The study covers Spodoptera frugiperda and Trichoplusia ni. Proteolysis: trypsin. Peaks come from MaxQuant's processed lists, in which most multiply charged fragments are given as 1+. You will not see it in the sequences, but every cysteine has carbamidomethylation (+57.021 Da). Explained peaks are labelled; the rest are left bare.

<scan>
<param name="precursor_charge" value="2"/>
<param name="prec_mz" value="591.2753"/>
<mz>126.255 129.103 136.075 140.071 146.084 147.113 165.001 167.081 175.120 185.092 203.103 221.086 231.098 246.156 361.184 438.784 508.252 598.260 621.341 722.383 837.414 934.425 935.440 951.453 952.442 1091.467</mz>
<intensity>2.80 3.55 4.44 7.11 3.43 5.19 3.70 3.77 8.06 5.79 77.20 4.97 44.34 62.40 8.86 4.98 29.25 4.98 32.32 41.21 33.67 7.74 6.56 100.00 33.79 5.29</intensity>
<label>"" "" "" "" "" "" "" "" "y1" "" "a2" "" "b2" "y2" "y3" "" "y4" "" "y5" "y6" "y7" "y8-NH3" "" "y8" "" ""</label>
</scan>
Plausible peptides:
1. TENDTLFDAR	99%
PTMs: none; Calculated monoisotopic mass: 1180.5360 Da; Error: +0.0 ppm; From protein: Uncharacterized protein LOC113503913 isoform X1 (LOC113503913, A0A7E5WM65); Species: Trichoplusia ni; Measured neutral mass: 1180.536 Da; Stretches of unproven order: T1-E2